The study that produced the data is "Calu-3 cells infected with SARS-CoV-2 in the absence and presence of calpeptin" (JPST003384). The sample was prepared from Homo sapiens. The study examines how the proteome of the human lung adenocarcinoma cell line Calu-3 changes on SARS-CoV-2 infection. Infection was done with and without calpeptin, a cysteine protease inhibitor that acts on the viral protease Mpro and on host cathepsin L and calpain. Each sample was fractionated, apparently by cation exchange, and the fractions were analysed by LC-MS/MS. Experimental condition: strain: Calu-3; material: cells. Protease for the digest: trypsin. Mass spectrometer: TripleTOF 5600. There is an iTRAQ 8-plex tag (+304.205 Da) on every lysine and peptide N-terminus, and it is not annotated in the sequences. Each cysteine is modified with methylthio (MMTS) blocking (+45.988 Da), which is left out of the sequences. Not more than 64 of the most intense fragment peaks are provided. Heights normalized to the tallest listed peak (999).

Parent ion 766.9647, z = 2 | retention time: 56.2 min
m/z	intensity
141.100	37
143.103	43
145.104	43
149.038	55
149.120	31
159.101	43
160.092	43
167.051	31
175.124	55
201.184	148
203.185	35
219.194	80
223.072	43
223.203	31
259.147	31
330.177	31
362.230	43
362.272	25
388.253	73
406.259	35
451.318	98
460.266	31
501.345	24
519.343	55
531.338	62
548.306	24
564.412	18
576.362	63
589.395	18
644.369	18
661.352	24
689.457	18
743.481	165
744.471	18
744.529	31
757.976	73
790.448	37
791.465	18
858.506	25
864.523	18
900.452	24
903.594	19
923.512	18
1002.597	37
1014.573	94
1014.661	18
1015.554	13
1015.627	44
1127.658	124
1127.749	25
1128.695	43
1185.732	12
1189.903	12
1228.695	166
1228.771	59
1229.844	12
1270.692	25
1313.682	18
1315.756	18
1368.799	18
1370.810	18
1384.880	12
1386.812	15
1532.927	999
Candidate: TLGVDLVALATR
ID confidence: 0.99
PTMs: only the fixed ones
Chemical formula: C61[13C]7H121N18[15N]O20
Precursor mass error: -6.0 ppm
Explained intensity: 48%
From protein: Multifunctional protein CAD (CAD, P27708)
Taxon: Homo sapiens
Order not shown by the fragments: L6-V7, A8-R12
Fragment assignments:
743.481: y7
858.506: y8
1014.573: y10
1127.658: y11
406.259: b1
519.343: b2
576.362: b3
790.448: b5
1002.597: b7
330.177: y3-17
757.976: precursor-18^2
1532.927: precursor